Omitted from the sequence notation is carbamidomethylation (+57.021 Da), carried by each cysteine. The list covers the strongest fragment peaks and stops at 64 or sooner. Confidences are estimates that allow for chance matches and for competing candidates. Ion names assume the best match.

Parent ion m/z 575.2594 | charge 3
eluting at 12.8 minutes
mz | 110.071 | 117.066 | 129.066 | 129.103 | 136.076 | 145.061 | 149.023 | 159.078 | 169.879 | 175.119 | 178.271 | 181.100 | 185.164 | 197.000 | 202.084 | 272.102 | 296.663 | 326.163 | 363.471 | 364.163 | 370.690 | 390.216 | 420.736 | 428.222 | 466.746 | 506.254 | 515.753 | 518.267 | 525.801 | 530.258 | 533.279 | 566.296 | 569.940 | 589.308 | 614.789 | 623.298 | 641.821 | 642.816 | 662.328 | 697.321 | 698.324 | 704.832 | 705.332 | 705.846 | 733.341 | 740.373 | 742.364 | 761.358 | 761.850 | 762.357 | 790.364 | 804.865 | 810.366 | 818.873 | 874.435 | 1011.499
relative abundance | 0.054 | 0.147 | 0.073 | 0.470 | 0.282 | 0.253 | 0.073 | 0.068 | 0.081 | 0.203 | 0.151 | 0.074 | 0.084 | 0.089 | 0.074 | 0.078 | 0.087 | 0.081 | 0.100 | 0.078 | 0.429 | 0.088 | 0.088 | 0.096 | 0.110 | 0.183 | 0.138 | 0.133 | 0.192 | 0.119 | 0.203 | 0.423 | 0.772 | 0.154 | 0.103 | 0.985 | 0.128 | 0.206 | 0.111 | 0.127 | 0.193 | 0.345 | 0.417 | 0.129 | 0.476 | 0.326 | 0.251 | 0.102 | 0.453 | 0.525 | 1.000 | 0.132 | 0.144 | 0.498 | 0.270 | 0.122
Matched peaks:
y(14)++: 790.364
y(10)++: 623.298
y(13)++ isotope: 762.357
y(15)++: 818.873
y(12)++: 733.341
y(13)++: 761.850
y(11)++ isotope: 705.332
y(11)++: 704.832
immonium Y: 136.076
b(2): 145.061
y(1): 175.119
a(2): 117.066
y(15)-NH3++: 810.366
y(8)++: 515.753
y(10)-NH3++: 614.789
b(3): 202.084
First choice: SGGGGYSQNRWGNNNR [very high, 99%]
Theoretical neutral mass: 1722.7571 Da
Protein: Heterogeneous nuclear ribonucleoprotein U-like protein 1 (HNRNPUL1, Q9BUJ2)
Protein's organism: Homo sapiens
Measured neutral mass: 1722.756 Da
Residues whose order the peaks leave open: S7-Q8, N9-N15

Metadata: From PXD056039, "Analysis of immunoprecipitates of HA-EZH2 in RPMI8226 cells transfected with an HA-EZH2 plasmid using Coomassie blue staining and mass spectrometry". The sample was prepared from Homo sapiens. Sample details: strain: RPMI8226; material: myeloma cell line immunoprecipitate; genotype: transfected with HA-EZH2 plasmid; treatment: anti-HA immunoprecipitation (bait HA-EZH2); extract: anti-HA immunoprecipitate, SDS-PAGE gel band, trypsin digest. The digestion used trypsin. Acquisition: HCD on LTQ Orbitrap.